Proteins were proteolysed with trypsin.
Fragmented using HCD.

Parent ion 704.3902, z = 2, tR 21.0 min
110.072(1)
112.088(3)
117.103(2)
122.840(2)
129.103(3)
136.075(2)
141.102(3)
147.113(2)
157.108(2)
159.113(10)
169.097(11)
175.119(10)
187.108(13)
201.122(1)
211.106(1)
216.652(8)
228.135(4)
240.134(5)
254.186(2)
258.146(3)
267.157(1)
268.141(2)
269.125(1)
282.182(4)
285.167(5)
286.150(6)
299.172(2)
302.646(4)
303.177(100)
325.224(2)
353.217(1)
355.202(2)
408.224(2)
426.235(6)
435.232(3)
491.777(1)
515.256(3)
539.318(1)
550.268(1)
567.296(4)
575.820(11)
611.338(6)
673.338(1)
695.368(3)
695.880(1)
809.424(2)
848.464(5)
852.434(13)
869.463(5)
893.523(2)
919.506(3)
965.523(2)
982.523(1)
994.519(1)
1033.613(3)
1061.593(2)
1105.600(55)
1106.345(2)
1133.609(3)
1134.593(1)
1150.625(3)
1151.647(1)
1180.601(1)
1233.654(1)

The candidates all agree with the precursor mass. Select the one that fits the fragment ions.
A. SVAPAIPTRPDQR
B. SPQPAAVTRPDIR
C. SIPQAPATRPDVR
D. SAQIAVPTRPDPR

A
Tally of matched b and y ions: 17 for A, 2 for B, 7 for C and 2 for D.

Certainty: 99%
Peak assignments: 175.119: y1, 303.177: y2, 515.256: y4, 869.463: y7, 435.232: y7++, 491.777: y8++, 1150.625: y10, 575.820: y10++, 611.338: y11++, 187.108: b2, 258.146: b3, 355.202: b4, 426.235: b5, 539.318: b6, 893.523: b9, 1105.600: b11, 1233.654: b12, 157.108: y1-H2O, 285.167: y2-H2O, 286.150: y2-NH3, 852.434: y7-NH3, 965.523: y8-NH3, 1133.609: y10-NH3, 169.097: b2-H2O, 240.134: b3-H2O, 408.224: b5-H2O, 159.113: a2, 695.880: precursor-NH3++, 282.182: int PAI, 353.217: int APAI, 112.088: imm R-NH3